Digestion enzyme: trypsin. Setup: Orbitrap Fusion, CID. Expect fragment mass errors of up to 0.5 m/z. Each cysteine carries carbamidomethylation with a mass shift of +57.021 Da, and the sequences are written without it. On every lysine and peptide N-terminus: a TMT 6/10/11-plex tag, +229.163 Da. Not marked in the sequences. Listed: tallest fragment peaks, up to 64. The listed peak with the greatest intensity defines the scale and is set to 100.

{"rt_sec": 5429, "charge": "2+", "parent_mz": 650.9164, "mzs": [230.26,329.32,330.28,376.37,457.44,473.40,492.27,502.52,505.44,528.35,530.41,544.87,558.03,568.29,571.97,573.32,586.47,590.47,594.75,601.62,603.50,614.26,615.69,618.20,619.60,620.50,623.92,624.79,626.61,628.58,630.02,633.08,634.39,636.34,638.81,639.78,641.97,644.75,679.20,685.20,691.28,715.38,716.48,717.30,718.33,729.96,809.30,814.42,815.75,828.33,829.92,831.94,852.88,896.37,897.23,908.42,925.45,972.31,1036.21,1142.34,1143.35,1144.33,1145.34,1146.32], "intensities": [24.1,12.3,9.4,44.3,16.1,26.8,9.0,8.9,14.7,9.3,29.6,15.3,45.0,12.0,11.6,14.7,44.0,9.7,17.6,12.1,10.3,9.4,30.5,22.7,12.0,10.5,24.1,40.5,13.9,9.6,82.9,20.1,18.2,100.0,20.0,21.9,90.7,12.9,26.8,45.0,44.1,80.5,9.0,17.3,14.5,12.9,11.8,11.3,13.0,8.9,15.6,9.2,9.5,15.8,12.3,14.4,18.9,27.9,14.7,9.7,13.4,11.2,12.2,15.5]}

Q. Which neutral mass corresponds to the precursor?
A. 1299.818 Da, calculated as (m/z − 1.00728) × 2.

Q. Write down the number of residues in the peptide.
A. 8 residues.

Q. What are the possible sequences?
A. VGSLPLEK, 99%

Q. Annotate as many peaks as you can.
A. 329.32 b1; 376.37 y1; 473.40 b3; 505.44 y2; 568.29 b4-H2O; 586.47 b4; 618.20 y3; 641.97 p-H2O++; 715.38 y4; 716.48 y4 iso1; 828.33 y5; 925.45 b7